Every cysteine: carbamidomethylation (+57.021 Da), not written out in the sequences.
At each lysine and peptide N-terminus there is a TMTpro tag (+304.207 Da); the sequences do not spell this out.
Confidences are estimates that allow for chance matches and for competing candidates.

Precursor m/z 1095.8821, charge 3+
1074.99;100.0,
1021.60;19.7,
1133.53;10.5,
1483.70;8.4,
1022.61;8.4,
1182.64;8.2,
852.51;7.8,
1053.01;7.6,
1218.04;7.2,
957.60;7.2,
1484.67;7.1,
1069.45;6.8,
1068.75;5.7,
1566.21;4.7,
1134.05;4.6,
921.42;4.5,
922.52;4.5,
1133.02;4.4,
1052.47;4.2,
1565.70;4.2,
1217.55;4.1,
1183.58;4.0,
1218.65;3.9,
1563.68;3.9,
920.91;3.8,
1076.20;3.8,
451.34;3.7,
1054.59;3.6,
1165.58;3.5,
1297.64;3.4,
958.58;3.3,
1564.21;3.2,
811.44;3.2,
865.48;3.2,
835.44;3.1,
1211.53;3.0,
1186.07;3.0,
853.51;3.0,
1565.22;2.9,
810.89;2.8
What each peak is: 451.34 (y1); 852.51 (y4); 1054.59 (y6); 1182.64 (y7); 1297.64 (y8); 1483.70 (y10); 810.89 (y11++); 920.91 (y13++); 1133.53 (y17++); 865.48 (b6); 1021.60 (b8); 1052.47 (b18++); 1217.55 (b21++); 835.44 (y4-NH3); 1165.58 (y7-NH3); 853.51 (y4 isotope); 1022.61 (b8 isotope); 1183.58 (y7 isotope); 1484.67 (y10 isotope)
Peptide: SIM(+15.99)AAAGVPVVEGYHGEDQSDQCLK
Estimated confidence: 99%
Formula: C128[13C]14H227N33[15N]4O47S2
Monoisotopic mass: 3284.6303 Da
Error: -1.8 ppm
Matched intensity: 37%
Bonds covered: 10 of 24
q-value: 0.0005
Species: Homo sapiens
Observed mass: 3284.624 Da
Order not fixed by the main ion series: S1-A6, G7-V8, P9-E12, G13-Y14, G16-E17, S20-D21, Q22-L24

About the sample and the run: Species sampled: Homo sapiens. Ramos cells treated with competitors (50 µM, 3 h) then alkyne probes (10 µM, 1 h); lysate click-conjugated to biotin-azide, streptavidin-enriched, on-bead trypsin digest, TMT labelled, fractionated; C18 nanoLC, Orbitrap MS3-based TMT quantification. Experimental condition: strain: Ramos; material: cells; extract: streptavidin enrichment of probe-labelled proteins (protein-directed ABPP); method: TMT multiplex, MS3, Orbitrap; multiplexed conditions: DMSO or competitors FWG-1A, FWG-1B, FWG-2A, FWG-2B (50 µM, 3 h) followed by alkyne probes FWG-3A, FWG-3B, FWG-4A, FWG-4B (10 µM, 1 h); fraction: 08. The peptides result from digestion with trypsin. The method of fragmentation was CID. Fragment m/z values are accurate only to about 0.5.